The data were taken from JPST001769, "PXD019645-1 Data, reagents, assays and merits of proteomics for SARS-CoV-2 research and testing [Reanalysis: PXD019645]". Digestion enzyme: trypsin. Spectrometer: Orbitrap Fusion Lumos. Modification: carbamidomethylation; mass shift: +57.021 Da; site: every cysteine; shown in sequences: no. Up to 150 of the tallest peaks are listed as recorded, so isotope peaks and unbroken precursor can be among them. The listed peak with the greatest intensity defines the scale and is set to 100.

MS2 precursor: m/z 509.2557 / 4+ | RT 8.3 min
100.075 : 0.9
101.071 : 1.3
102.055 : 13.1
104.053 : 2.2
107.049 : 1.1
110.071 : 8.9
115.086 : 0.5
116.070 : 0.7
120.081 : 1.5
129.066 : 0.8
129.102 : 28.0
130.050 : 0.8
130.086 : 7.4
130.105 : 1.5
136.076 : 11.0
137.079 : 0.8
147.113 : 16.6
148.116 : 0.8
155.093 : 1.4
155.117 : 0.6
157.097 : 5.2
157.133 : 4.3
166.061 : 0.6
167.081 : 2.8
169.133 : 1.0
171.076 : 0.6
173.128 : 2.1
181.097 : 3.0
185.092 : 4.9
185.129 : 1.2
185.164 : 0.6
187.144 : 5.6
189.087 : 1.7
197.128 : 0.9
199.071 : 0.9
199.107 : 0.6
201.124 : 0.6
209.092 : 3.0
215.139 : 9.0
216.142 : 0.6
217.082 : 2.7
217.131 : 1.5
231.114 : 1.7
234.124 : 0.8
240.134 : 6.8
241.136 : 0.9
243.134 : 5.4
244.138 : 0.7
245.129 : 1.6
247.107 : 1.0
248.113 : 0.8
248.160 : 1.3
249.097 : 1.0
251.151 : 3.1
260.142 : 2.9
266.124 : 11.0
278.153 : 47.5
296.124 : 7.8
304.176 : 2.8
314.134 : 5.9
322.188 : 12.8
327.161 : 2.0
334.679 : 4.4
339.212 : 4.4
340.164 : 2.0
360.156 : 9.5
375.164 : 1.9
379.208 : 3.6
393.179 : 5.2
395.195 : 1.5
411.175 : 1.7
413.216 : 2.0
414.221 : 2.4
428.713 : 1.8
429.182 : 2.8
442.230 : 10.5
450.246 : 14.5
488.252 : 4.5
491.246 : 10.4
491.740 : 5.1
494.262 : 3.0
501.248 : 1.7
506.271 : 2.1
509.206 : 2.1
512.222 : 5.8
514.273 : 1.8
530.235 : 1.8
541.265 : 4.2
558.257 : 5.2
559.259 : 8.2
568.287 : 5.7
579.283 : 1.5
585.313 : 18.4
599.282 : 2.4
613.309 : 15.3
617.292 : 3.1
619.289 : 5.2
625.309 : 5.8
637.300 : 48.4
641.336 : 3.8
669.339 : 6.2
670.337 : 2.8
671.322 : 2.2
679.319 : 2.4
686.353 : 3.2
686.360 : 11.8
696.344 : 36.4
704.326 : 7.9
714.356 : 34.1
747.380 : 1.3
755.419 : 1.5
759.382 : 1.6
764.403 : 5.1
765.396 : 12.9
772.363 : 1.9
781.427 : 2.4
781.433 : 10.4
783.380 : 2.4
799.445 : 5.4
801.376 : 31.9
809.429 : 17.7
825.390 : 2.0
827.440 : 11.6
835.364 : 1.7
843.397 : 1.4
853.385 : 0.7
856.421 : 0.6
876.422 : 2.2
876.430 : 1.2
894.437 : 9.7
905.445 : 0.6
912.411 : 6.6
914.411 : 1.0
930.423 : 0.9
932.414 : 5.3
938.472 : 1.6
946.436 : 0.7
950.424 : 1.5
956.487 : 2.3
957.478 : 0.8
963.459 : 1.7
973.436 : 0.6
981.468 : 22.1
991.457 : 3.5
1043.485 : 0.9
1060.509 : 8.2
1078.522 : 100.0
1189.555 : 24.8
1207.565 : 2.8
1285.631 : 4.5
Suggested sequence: ALHQYTLEPSEKPFDMK (prob. 99%)
Molecular formula: C92H140N22O28S; Error: +0.4 ppm; Backbone bonds with an ion: 14 of 16; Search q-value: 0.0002; Measured neutral mass: 2032.994 Da
Explained peaks: imm Q = 101.071, imm E = 102.055, imm M = 104.053, imm H = 110.071, imm F = 120.081, y1-H2O = 129.102, y1-NH3 = 130.086, y1-H2O M+1 = 130.105, imm Y = 136.076, imm Y M+1 = 137.079, y1 = 147.113, y1 M+1 = 148.116, internal-PS-CO = 157.097, a2 = 157.133, internal-PS-H2O = 167.081, internal-PS = 185.092, b2 = 185.129, internal-TL-CO = 187.144, internal-SE-CO = 189.087, internal-TL-H2O = 197.128, internal-SE-H2O = 199.071, internal-TL = 215.139, internal-TL M+1 = 216.142, internal-SE = 217.082, internal-PF-CO = 217.131, internal-LE = 243.134, internal-LE M+1 = 244.138, internal-PF = 245.129, internal-LH = 251.151, y2-H2O = 260.142, internal-HQ = 266.124, y2 = 278.153, internal-EPS-H2O = 296.124, b3-H2O = 304.176, internal-EPS = 314.134, b3 = 322.188, internal-PFD = 360.156, internal-LHQ = 379.208, y3 = 393.179, b7 2+ = 414.221, internal-PSEK = 442.230, b4 = 450.246, internal-KPFD = 488.252, internal-HQYT = 530.235, a5 = 585.313, b5 = 613.309, y15 3+ = 617.292, y5-H2O = 619.289, y5 = 637.300, internal-PSEKPF = 686.353, a6 = 686.360, b6-H2O = 696.344, b6 = 714.356, y6-H2O = 747.380, y6 = 765.396, a7 = 799.445, b7-H2O = 809.429, b7 = 827.440, y7-H2O = 876.422, y7 = 894.437, b8-H2O = 938.472, b8 = 956.487, y8-H2O = 963.459, y8 = 981.468, y9-H2O = 1060.509, y9 = 1078.522, y10-H2O = 1189.555, y10 = 1207.565